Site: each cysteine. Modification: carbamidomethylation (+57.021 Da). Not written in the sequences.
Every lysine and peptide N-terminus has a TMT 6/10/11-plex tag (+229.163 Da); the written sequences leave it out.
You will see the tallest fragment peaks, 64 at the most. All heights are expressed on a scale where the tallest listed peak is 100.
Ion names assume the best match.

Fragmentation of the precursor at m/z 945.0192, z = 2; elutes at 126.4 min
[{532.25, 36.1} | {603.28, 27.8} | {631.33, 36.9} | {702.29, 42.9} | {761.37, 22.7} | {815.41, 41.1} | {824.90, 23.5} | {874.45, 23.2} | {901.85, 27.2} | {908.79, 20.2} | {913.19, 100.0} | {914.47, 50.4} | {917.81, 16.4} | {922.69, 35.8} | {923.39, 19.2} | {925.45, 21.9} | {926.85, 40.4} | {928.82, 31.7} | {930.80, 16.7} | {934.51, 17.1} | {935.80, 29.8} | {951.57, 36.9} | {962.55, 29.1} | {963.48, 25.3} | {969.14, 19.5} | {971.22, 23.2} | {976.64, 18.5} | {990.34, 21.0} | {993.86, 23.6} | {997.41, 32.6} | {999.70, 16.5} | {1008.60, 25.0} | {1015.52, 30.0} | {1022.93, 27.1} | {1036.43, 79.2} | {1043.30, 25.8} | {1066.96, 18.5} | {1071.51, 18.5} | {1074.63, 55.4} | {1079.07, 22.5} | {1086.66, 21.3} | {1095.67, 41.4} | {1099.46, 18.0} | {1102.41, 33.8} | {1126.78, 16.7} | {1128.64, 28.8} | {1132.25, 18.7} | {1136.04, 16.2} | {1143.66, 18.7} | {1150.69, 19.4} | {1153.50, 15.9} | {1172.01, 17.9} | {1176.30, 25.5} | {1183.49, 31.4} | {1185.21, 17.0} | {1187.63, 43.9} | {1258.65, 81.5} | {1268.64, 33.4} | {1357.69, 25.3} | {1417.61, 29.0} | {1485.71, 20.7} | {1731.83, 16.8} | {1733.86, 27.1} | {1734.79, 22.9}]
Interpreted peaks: 532.25 b3; 603.28 y5; 631.33 b4; 702.29 b5; 761.37 y7; 815.41 b6; 874.45 y8; 935.80 precursor-H2O^2; 1015.52 b8; 1074.63 y10; 1128.64 b9; 1187.63 y11; 1258.65 y12; 1268.64 b11-H2O; 1357.69 y13; 1417.61 b12; 1485.71 y14
Candidate: SSQVAIEALSAMPTVR (99%)
PTMs: only the fixed ones; Chemical formula: C78[13C]4H142N21[15N]O26S; Mass error: -2.8 ppm; Backbone bonds with an ion: 9 of 15; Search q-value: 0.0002; Protein: Antigen peptide transporter 1 (TAP1, Q03518); Protein positions: 363-378; Measured neutral mass: 1888.024 Da; Order not fixed by the main ion series: S1-S2, E7-A8, S10-A11, P13-R16

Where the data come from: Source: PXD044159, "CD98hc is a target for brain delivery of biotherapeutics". The biological material was derived from Homo sapiens. Proteolysis was carried out with trypsin. The measurements used Orbitrap Fusion as the mass spectrometer and CID for fragmentation. Expect fragment mass errors of up to 0.5 m/z.